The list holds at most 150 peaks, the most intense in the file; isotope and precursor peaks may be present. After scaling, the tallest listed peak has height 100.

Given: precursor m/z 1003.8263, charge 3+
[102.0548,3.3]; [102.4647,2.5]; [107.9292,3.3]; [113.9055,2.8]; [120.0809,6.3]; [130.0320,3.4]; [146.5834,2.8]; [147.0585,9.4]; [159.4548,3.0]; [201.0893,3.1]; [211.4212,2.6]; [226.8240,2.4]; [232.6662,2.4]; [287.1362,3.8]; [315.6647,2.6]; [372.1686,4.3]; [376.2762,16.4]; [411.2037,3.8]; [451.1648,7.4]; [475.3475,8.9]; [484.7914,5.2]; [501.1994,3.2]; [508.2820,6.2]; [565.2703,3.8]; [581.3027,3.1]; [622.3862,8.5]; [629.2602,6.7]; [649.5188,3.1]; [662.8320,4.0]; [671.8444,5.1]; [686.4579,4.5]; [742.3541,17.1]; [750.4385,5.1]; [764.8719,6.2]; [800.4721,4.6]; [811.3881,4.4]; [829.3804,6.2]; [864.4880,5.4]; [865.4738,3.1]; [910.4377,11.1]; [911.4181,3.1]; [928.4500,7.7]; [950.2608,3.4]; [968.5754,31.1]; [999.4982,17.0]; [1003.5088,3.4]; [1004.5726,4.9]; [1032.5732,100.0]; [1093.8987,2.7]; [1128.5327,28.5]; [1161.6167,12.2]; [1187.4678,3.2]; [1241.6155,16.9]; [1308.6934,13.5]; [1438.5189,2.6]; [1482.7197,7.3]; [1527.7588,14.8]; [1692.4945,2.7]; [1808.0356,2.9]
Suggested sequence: AYHEQLSVAEITNAC[+71.0371]FEPANQM[+15.9949]VK[+229.1629]
Confidence: high, 99%
Modifications: propionamide on C15, oxidation on M22 and a TMT 6/10/11-plex tag on K24
Explained intensity: 80%
Precursor neutral mass: 3008.457 Da
Residues whose order the peaks leave open: A1-H3, N13-A14, P18-A19
Interpreted peaks:
y1 +K[+229.1629]: 376.2762
y2 +V: 475.3475
y3 +M[+15.9949]: 622.3862
y4 +Q: 750.4385
y5 +N: 864.4880
y7 +PA: 1032.5732
y8 +E: 1161.6167
y8++: 581.3027
y9 +F: 1308.6934
y10 +C[+71.0371]: 1482.7197
b3 +AYH: 372.1686
b4 +E: 501.1994
b5 +Q: 629.2602
b6 +L: 742.3541
b7 +S: 829.3804
b8 +V: 928.4500
b9 +A: 999.4982
b10 +E: 1128.5327
b11 +I: 1241.6155
b12++ +T: 671.8444
b14 +NA: 1527.7588
y7-CH4SO: 968.5754
y7-NH3++: 508.2820
b7-H2O: 811.3881
b8-H2O: 910.4377
b8-NH3: 911.4181
b12-H2O++: 662.8320
int(AE): 201.0893
int(TNA): 287.1362
int(C[+71.0371]FE): 451.1648
imm. E: 102.0548
imm. F: 120.0809

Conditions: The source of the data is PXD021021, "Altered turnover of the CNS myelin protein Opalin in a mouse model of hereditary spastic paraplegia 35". Biological source: Mus musculus. Conditions of this sample: material: brain myelin; mixed conditions: wild type and FA2H knockout at 6, 13 and 17 months. The sample was digested using trypsin. MS/MS acquired on LTQ Orbitrap Velos. The software merged each recognised isotope cluster into one peak at charge 1.